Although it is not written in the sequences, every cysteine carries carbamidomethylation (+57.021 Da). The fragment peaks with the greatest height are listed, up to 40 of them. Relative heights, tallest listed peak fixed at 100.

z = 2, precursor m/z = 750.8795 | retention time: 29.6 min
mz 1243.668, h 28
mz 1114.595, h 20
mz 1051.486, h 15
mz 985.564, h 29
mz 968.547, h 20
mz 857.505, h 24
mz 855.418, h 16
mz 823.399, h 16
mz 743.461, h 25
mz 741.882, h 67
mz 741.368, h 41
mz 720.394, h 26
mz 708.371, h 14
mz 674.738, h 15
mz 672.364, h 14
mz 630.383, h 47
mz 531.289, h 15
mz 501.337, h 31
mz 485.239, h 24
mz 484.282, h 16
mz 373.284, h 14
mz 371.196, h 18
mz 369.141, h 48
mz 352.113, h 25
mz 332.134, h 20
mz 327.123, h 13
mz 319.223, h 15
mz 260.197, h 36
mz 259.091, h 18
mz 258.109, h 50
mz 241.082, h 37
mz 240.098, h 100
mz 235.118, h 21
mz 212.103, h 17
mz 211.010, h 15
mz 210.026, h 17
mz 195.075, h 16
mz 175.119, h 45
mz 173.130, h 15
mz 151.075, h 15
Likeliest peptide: EQEEQNIEQIIK
Confidence in the match: confident, 99%
Alternative assignments: none
Share of listed intensity explained: 58% | Bonds covered: 9 of 11 | Neutral mass: 1499.744 Da
Matched peaks:
mz 1243.668, h 28, ann y10+
mz 1114.595, h 20, ann y9+
mz 1051.486, h 15, ann none
mz 985.564, h 29, ann y8+
mz 968.547, h 20, ann y8-NH3+
mz 857.505, h 24, ann y7+
mz 855.418, h 16, ann none
mz 823.399, h 16, ann none
mz 743.461, h 25, ann y6+
mz 741.882, h 67, ann prec-H2O++
mz 741.368, h 41, ann none
mz 720.394, h 26, ann none
mz 708.371, h 14, ann none
mz 674.738, h 15, ann none
mz 672.364, h 14, ann none
mz 630.383, h 47, ann y5+
mz 531.289, h 15, ann none
mz 501.337, h 31, ann y4+
mz 485.239, h 24, ann none
mz 484.282, h 16, ann y8-H2O++
mz 373.284, h 14, ann y3+
mz 371.196, h 18, ann none
mz 369.141, h 48, ann b3-H2O+
mz 352.113, h 25, ann none
mz 332.134, h 20, ann none
mz 327.123, h 13, ann none
mz 319.223, h 15, ann none
mz 260.197, h 36, ann y2+
mz 259.091, h 18, ann int EE
mz 258.109, h 50, ann b2+
mz 241.082, h 37, ann b2-NH3+
mz 240.098, h 100, ann b2-H2O+
mz 235.118, h 21, ann none
mz 212.103, h 17, ann none
mz 211.010, h 15, ann none
mz 210.026, h 17, ann none
mz 195.075, h 16, ann none
mz 175.119, h 45, ann none
mz 173.130, h 15, ann none
mz 151.075, h 15, ann none

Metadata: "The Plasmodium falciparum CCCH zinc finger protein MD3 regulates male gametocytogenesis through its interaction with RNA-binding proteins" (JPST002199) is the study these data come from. Sample conditions: organism: Plasmodium falciparum. The enzyme used for digestion was trypsin. The peptide ions were fragmented by HCD.